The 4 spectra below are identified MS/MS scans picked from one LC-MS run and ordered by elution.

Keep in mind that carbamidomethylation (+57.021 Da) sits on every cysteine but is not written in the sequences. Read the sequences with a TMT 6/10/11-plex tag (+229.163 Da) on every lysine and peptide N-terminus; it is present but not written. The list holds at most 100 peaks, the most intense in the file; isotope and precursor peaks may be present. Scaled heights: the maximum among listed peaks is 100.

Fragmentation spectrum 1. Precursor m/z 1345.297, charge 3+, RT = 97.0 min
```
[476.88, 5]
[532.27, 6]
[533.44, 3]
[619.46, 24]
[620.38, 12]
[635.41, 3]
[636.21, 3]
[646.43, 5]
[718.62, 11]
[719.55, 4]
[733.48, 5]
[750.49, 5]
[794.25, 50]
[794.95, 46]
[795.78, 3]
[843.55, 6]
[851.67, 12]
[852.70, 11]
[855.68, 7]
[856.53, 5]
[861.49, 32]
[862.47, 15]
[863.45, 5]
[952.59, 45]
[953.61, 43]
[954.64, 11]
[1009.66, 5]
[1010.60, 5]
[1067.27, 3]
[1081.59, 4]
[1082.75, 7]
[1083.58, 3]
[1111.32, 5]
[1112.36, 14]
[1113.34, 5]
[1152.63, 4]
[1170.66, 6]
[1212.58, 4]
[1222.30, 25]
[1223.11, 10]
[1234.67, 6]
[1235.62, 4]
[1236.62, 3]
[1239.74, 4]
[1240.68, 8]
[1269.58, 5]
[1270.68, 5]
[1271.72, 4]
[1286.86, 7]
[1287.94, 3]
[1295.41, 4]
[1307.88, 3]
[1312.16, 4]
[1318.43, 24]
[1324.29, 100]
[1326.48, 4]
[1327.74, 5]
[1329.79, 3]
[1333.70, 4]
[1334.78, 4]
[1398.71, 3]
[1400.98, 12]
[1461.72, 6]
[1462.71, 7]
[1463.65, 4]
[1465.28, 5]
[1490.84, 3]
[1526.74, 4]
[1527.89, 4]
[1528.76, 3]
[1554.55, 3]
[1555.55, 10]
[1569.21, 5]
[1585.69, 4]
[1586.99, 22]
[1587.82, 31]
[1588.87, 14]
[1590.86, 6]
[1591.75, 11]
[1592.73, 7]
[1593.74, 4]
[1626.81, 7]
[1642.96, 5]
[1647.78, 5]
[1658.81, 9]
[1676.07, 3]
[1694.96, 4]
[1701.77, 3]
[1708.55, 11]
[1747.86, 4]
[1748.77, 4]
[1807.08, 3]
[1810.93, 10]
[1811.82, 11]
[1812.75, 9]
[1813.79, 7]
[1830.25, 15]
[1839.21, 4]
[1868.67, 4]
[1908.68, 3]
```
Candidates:
  QGSGSSQPM[Oxidation]EVQEGYGFGSGDDPYSSAEPHVSGVK with an M+2 precursor [almost certain]
Intensity explained: 34% | Bond coverage: 19 of 34 | Protein: Transcription intermediary factor 1-beta (TRIM28, Q13263) | Measured neutral mass: 4032.869 Da (M+2 peak)
Ion assignments:
476.88	y7 2+
619.46	y4
620.38	y4 iso1
646.43	b5
718.62	y5
719.55	y5 iso1
733.48	b6
794.25	y13 2+
843.55	b7-H2O
851.67	y14 2+
855.68	y6
856.53	y6 iso1
861.49	b7
862.47	b7 iso1
952.59	y7
1009.66	y18 2+
1081.59	y8
1152.63	y9
1234.67	b10
1235.62	b10 iso1
1239.74	y10
1333.70	b11
1334.78	b11 iso1
1461.72	b12
1586.99	y13
1590.86	b13
1647.78	b14
1810.93	b15
1811.82	b15 iso1

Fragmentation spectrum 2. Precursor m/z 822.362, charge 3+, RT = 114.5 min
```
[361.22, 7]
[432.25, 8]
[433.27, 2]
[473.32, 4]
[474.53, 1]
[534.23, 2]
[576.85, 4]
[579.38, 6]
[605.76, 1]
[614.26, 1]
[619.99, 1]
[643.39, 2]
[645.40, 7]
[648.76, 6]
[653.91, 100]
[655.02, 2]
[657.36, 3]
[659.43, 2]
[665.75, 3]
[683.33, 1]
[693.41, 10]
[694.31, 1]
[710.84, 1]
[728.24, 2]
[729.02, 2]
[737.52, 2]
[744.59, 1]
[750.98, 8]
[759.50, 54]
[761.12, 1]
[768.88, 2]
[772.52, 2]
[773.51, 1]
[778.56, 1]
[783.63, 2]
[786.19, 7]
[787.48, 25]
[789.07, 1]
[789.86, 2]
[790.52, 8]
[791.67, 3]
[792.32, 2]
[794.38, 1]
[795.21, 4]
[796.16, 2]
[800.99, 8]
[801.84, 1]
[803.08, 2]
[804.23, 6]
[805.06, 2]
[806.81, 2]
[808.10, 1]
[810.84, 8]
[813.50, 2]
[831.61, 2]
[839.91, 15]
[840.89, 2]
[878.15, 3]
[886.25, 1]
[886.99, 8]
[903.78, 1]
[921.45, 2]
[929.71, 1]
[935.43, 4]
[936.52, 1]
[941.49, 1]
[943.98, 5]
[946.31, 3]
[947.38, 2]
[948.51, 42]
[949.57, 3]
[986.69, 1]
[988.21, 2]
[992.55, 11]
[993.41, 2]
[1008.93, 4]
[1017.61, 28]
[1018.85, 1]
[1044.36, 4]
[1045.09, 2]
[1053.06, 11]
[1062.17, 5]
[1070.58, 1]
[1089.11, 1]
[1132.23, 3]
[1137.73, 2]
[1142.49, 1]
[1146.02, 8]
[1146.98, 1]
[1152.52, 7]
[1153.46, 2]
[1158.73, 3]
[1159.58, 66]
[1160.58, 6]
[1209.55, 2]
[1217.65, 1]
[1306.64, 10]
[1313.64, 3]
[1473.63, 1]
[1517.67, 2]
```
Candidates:
  AGDWQCPN[Deamidated]PGCGNQNFAWR [highly likely]
Intensity explained: 65% | Bond coverage: 12 of 18 | Protein: RNA-binding protein EWS (EWSR1, Q01844) | Measured neutral mass: 2464.064 Da
Ion assignments:
361.22	y2
432.25	y3
433.27	y3 iso1
473.32	b3
576.85	y9 2+
579.38	y4
653.91	y11 2+
657.36	b10 2+
659.43	b4
693.41	y5
694.31	y5 iso1
737.52	b11 2+
759.50	a5 or y13 2+
787.48	b5
839.91	y14 2+
886.99	b14 2+
943.98	b15 2+
992.55	y8
993.41	y8 iso1
1017.61	b16 2+
1053.06	b17 2+
1146.02	b18 2+
1152.52	y9
1153.46	y9 iso1
1159.58	b8
1160.58	b8 iso1
1209.55	y10
1306.64	y11
1313.64	b10

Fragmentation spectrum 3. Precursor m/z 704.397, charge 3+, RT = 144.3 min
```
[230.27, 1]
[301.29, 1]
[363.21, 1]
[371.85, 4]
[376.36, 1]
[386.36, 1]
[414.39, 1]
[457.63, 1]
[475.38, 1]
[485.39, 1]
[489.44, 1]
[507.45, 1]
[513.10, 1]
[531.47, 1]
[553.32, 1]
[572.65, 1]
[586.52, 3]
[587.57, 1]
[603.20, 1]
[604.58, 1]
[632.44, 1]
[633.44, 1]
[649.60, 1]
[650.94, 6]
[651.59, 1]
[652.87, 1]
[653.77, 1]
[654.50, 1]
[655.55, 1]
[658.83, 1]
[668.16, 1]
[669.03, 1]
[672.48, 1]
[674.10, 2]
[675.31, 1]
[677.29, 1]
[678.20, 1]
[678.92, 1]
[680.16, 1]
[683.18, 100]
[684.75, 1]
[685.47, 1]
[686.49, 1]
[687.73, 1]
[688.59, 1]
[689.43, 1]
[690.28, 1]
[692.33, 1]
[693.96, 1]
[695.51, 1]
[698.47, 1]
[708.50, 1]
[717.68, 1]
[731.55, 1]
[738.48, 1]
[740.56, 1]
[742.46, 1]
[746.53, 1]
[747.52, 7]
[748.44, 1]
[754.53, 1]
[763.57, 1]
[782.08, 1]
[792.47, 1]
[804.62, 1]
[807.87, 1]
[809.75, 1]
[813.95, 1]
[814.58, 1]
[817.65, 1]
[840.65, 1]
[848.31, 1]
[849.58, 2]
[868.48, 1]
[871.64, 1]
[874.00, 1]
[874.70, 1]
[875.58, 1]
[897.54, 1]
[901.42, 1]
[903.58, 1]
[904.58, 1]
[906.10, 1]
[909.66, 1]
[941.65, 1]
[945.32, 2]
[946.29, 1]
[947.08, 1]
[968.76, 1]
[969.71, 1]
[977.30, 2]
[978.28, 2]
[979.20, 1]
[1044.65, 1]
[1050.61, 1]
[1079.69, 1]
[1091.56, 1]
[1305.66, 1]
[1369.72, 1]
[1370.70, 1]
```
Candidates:
  ALAFN[Deamidated]GVM[Oxidation]FGDRPLK [almost certain]
Intensity explained: 61% | Bond coverage: 3 of 14 | Protein: Splicing regulatory glutamine/lysine-rich protein 1 (SREK1, Q8WXA9) | Measured neutral mass: 2110.169 Da
Ion assignments:
371.85	y4 2+
586.52	y3
587.57	y3 iso1
683.18	y10 2+
747.52	b5
748.44	b5 iso1

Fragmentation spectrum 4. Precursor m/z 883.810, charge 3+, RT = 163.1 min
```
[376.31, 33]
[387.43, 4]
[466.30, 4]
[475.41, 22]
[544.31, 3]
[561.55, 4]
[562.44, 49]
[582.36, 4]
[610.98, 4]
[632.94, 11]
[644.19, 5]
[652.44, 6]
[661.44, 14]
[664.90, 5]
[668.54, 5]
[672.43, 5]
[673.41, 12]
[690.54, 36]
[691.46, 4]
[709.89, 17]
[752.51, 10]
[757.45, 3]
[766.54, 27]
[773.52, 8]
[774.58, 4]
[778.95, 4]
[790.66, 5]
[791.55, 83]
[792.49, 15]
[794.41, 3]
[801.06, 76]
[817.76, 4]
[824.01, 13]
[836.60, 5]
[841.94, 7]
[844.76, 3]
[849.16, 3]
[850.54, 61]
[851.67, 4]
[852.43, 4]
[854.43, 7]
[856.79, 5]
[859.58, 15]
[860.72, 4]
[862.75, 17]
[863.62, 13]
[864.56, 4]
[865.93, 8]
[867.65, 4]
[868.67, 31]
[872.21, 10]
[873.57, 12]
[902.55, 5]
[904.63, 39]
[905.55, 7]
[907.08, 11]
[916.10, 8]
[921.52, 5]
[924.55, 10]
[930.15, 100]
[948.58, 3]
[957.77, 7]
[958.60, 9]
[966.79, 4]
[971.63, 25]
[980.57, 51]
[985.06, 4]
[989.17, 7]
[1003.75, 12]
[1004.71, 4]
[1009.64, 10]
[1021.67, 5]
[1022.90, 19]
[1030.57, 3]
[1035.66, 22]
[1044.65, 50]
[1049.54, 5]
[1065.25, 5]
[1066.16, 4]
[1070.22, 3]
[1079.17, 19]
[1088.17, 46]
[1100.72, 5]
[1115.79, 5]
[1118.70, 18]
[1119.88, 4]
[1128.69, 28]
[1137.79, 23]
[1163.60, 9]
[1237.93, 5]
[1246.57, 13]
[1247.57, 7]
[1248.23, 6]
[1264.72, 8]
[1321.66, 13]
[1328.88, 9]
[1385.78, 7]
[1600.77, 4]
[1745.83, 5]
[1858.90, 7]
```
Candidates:
  REEEEFNTGPLS[Formyl]VLTQSVK [highly likely]
Intensity explained: 70% | Bond coverage: 14 of 18 | Protein: Small nuclear ribonucleoprotein Sm D2 (SNRPD2, P62316) | Measured neutral mass: 2648.408 Da
Ion assignments:
376.31	y1
475.41	y2
562.44	y3
582.36	b7 2+
632.94	b8 2+
661.44	b9 2+
664.90	y10 2+
672.43	y4-H2O
673.41	y4-NH3
690.54	y4
691.46	y4 iso1
709.89	b10 2+
757.45	b11-H2O 2+
766.54	b11 2+
791.55	y5
792.49	y5 iso1
801.06	y13 2+
824.01	b12 2+
873.57	b13 2+
902.55	b5
904.63	y6
905.55	y6 iso1
930.15	b14 2+
971.63	b15-H2O 2+
980.57	b15 2+
1003.75	y7 or y16 2+
1035.66	b16-H2O 2+
1044.65	b16 2+
1049.54	b6
1079.17	b17-H2O 2+
1088.17	b17 2+
1100.72	y8-H2O
1118.70	y8
1119.88	y8 iso1
1128.69	b18-H2O 2+
1137.79	b18 2+
1163.60	b7
1246.57	b8-H2O
1264.72	b8
1321.66	b9
1328.88	y10
1385.78	y11
1745.83	b13
1858.90	b14

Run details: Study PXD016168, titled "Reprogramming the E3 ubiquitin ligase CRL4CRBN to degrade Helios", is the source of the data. Sample species: Homo sapiens. Experimental condition: run type: fraction series; strain: Jurkat; material: cells; health: T-cell acute lymphoblastic leukemia cell line; time: 4 hours; tmt channels: vehicle (DMSO) x3, ALV1 1 µM, ALV2 1 µM; fraction: 24. Proteins were subjected to digestion with trypsin. The fragmentation method was CID, and the measurements were made on Orbitrap Fusion Lumos. Fragments were measured at unit resolution, so match them within 0.5 m/z.